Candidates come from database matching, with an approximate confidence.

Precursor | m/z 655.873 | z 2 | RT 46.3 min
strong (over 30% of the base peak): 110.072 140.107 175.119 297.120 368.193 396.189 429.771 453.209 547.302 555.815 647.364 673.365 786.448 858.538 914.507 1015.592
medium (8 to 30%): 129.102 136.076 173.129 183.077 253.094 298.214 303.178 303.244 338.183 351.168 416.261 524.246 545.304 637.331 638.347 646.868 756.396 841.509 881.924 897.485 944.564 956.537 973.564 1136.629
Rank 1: SLHDAIMIVRR, probability 0.99
Mods: none | Formula: C56H99N19O15S | Calculated monoisotopic mass: 1309.7289 Da | Share of listed intensity explained: 49% | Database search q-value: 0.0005 | Source protein: T-complex protein 1 subunit eta (CCT7, Q99832) | Residues: 388-398
Peak labels:
110.07	H immonium
173.13	a2
175.12	y1
253.09	internal-HD
338.18	b3
429.77	y7++
453.21	b4
524.25	b5
547.30	y9-NH3++
555.82	y9++
637.33	b6
646.87	parent-H2O++
647.36	parent-NH3++
841.51	y7-NH3
858.54	y7
956.54	y8-NH3
973.56	y8
1136.63	b10

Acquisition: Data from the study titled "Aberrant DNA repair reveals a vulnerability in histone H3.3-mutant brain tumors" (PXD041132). Sample source (organism): Homo sapiens. Recorded for this sample: strain: U2OS; material: cells (histone gel bands from total extract). Enzymatic digestion was performed using trypsin. Spectra were acquired by HCD fragmentation; the instrument was Q Exactive HF.